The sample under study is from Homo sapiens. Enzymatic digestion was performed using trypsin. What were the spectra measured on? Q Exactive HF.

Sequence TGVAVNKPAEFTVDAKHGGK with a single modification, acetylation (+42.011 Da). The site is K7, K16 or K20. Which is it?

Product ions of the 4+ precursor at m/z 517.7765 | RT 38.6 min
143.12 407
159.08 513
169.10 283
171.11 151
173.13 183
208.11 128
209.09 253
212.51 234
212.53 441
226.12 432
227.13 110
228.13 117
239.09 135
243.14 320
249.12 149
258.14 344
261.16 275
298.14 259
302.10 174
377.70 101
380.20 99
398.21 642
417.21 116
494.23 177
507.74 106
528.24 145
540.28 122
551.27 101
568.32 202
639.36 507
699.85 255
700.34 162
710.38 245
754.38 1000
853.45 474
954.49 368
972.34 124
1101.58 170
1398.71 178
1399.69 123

y3 at 261.16 and y4 at 398.21 can be matched with the modification on K16, but not with it on K20. Fits K16, not K7: y6 at 639.36, y7 at 754.38 and y8 at 853.45. With the modification at K16, the peptide reads TGVAVNKPAEFTVDAK[+42.0106]HGGK.

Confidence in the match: confident
Matched peaks:
ion	m/z
K(ac) immonium	143.12
b2	159.08
internal-PA	169.10
internal-VA	171.11
internal-GVA	228.13
y3-H2O	243.14
internal-FT	249.12
b3	258.14
y3	261.16
internal-PAE	298.14
y7^2+	377.70
y4-H2O	380.20
y4	398.21
internal-DAK[+42.0106]H	494.23
y5	568.32
y6	639.36
y13^2+	699.85
y7	754.38
y8	853.45
y9	954.49
y10	1101.58
y13	1398.71